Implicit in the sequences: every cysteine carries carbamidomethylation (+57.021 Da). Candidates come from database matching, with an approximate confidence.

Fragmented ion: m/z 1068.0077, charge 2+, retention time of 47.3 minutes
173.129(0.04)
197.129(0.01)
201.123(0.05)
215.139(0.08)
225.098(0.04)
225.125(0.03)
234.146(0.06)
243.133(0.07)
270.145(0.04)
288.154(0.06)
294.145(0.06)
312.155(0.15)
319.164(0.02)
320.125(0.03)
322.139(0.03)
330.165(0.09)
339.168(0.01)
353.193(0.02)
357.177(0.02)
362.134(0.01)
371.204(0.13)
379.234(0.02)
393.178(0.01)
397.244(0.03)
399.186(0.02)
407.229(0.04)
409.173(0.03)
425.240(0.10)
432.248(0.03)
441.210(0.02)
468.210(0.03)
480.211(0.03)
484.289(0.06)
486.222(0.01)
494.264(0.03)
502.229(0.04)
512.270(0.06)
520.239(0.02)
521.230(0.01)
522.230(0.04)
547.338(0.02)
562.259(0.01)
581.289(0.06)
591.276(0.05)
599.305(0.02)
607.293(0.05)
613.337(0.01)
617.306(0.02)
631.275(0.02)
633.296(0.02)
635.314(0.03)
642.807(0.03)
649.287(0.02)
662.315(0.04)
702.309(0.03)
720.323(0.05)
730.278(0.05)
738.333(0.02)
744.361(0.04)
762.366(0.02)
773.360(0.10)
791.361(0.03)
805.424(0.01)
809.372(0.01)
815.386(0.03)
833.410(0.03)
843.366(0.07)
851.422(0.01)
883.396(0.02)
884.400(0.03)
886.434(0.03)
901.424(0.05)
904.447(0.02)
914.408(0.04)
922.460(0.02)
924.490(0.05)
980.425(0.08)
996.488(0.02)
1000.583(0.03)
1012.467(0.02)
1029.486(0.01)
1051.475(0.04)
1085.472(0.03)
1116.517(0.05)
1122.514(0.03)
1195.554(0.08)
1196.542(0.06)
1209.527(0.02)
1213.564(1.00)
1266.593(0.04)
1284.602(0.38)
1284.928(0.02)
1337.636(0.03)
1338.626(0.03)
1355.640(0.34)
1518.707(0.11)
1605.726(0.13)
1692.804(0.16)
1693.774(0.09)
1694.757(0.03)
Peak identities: 234.146: y2, 371.204: y3, 484.289: y4, 613.337: y5, 773.360: y6, 901.424: y7, 1029.486: y8, 1116.517: y9, 1213.564: y10, 607.293: y10 2+, 1284.602: y11, 642.807: y11 2+, 1355.640: y12, 1518.707: y13, 1605.726: y14, 243.133: b2, 330.165: b3, 617.306: b6, 851.422: b8, 922.460: b9, 353.193: y3-H2O, 883.396: y7-H2O, 884.400: y7-NH3, 1012.467: y8-NH3, 1195.554: y10-H2O, 1196.542: y10-NH3, 1266.593: y11-H2O, 1337.636: y12-H2O, 1338.626: y12-NH3, 225.125: b2-H2O, 312.155: b3-H2O, 425.240: b4-H2O, 512.270: b5-H2O, 599.305: b6-H2O, 762.366: b7-H2O, 833.410: b8-H2O, 904.447: b9-H2O, 215.139: a2, 173.129: int(IS-CO), 201.123: int(IS), 225.098: int(HS), 270.145: int(SLS-H2O), 288.154: int(SLS), 322.139: int(SYA), 393.178: int(SYAA), 409.173: int(SSYA), 441.210: int(PSQQ)
Proposed peptide: EISLSSYAAPSQQCEIHSK
Probability: 99%
Molecular formula: C90H143N25O33S
Mass error: +0.4 ppm
Share of listed intensity explained: 69%
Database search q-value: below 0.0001
Precursor neutral mass: 2134.001 Da

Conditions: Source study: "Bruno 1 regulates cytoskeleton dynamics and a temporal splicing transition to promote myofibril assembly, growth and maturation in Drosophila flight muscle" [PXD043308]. Material from Drosophila melanogaster was analysed. The study examines how the CELF family RNA-binding protein Bruno 1 (Bru1) controls myofibril assembly, growth and maturation and a developmental splicing transition in Drosophila indirect flight muscle. Whole-proteome label-free mass spectrometry compared control (w1118) and bru1 mutant (bru1M2) flight muscle at 72 h after puparium formation and in 1-day adults, with 4 biological replicates per genotype, alongside mRNA-Seq. Recorded for this sample: material: flight muscle. Proteolysis: trypsin. Instrument: Q Exactive HF (fragmentation by HCD).